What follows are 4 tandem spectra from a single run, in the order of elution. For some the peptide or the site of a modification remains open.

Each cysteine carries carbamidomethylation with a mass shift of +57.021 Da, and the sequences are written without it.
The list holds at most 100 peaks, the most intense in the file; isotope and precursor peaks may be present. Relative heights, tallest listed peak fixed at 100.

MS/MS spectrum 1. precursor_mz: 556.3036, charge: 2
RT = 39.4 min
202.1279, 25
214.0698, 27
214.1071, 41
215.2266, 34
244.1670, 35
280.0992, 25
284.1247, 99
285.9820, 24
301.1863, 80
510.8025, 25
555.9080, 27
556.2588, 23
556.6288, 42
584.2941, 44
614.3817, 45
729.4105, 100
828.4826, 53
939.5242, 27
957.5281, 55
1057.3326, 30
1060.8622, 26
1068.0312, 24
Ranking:
1) GPEVDIK(lac)GPK	low
2) GPEVDLK(lac)GPK	low
Fragment ions (first sequence):
244.1670 y2
284.1247 b3
301.1863 y3
614.3817 y5
729.4105 y6
828.4826 y7
939.5242 y8-H2O
957.5281 y8

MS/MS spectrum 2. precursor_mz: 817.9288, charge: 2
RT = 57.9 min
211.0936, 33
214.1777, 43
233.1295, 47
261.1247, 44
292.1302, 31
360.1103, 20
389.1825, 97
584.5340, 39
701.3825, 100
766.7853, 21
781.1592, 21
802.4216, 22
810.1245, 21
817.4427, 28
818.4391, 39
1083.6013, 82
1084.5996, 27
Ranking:
1) PYQYPALTPEQK(lac)K	very low
Fragment ions:
233.1295 a2
261.1247 b2
292.1302 internal YQ
389.1825 b3
701.3825 y5
802.4216 y6
1083.6013 y9
1084.5996 y9 M+1

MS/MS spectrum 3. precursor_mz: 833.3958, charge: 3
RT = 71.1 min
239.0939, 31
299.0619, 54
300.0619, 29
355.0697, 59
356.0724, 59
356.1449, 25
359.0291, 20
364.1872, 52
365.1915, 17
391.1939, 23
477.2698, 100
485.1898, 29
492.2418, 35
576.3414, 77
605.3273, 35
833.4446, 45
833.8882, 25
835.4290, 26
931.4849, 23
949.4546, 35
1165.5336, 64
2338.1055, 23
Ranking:
1) YK(lac)LVPEEETTASENTEITSER	medium
Fragment ions:
356.1449 internal PEE
364.1872 b2
365.1915 b2 M+1
391.1939 y3
477.2698 b3
485.1898 internal PEEE
492.2418 y4
576.3414 b4
605.3273 y5
835.4290 y7
931.4849 b7
949.4546 y8
1165.5336 y10

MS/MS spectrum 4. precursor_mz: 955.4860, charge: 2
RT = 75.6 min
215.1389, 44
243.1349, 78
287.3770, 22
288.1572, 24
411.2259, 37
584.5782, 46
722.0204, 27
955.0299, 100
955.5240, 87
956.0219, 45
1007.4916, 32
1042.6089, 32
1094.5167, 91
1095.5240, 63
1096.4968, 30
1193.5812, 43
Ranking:
1) ELVSSK(lac)VSGAQEMVSSAK isolated at M+1	low
Fragment ions:
215.1389 a2
243.1349 b2
288.1572 y3-NH3
411.2259 b4-H2O
1007.4916 y10
1094.5167 y11
1095.5240 y11 M+1
1193.5812 y12

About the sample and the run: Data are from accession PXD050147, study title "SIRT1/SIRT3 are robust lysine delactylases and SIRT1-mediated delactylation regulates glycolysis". The sample was obtained from Homo sapiens. HepG2 cell lysates were digested in solution with trypsin. Peptides were enriched with pan anti-Kla or pan anti-Kac antibody beads in NETN buffer, eluted with 0.1% TFA, and analysed label-free on a Q Exactive HF. Recorded for this sample: strain: HepG2; material: cells; health: hepatoblastoma; genotype: SIRT1 knockout; extract: lysine lactylation peptide enrichment (pan anti-Kla). Peptides were produced with trypsin as the protease. Fragmentation by HCD; spectra measured on Q Exactive HF.